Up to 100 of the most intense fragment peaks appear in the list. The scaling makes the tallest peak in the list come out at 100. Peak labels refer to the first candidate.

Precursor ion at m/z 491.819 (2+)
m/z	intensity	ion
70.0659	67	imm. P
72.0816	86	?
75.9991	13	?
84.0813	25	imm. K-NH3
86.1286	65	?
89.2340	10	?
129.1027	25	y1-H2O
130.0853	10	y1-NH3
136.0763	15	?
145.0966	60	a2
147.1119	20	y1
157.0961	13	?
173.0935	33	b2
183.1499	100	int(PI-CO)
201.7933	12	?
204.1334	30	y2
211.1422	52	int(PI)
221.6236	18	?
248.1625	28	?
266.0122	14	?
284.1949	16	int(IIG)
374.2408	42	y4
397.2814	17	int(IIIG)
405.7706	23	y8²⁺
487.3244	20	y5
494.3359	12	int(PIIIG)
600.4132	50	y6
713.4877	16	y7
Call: TAPIIIGIGK (prob. 0.99)
Modifications: none
Chemical formula: C46H83N11O12
Theoretical neutral mass: 981.6223 Da
Intensity explained: 69%
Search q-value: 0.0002
Protein: CBS domain membrane protein (SPD_1761, A0A0H2ZLT8)
Protein positions: 141-150

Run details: The study's record names Streptococcus pneumoniae TIGR4 and Streptococcus pneumoniae D39. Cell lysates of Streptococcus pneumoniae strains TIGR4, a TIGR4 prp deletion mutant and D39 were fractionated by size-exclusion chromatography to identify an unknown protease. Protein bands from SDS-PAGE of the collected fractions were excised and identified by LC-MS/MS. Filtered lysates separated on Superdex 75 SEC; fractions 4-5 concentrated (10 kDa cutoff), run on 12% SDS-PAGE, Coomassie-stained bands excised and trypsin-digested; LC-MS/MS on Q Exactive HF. Conditions of this sample: strain: TIGR4; genotype: wild type; material: cell lysate; extract: size-exclusion fractions 4-5, >10 kDa, SDS-PAGE band. The enzyme used for digestion was trypsin. Instrument used: Q Exactive HF.